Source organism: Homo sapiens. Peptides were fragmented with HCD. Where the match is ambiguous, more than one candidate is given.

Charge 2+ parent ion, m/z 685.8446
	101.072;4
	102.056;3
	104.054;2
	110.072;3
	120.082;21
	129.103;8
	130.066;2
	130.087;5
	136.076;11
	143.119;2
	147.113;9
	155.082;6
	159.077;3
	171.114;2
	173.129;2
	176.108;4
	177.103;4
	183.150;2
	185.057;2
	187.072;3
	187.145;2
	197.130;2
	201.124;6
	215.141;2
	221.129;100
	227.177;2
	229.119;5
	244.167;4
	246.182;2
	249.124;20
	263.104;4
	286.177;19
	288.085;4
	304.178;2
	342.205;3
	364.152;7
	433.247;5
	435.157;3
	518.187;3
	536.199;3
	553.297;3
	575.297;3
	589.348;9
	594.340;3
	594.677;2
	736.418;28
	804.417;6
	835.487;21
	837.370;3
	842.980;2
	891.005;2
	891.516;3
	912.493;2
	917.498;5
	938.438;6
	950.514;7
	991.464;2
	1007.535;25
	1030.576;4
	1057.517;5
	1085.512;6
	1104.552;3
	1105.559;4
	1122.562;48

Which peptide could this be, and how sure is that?
TFDGDVFRFPGL (very high, 99%)

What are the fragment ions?
120.082 is immonium F; 155.082 is internal PG; 171.114 is y(2)-H2O; 221.129 is a(2); 249.124 is b(2); 263.104 is internal FD; 286.177 is y(3); 288.085 is internal DGD; 304.178 is internal FR; 364.152 is b(3); 433.247 is y(4); 518.187 is b(5)-H2O; 536.199 is b(5); 589.348 is y(5); 736.418 is y(6); 835.487 is y(7); 938.438 is b(8); 950.514 is y(8); 1007.535 is y(9); 1057.517 is a(9); 1085.512 is b(9); 1104.552 is y(10)-H2O; 1122.562 is y(10)

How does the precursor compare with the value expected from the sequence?
The m/z should be 685.8406 in theory, so the error is +5.8 ppm.

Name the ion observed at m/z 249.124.
m/z 249.124 is due to b(2), that is, the first 2 residues (TF), charge 1+.

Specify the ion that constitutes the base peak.
m/z 221.129 corresponds to a(2), i.e. the first 2 residues (TF), charge 1+, minus CO.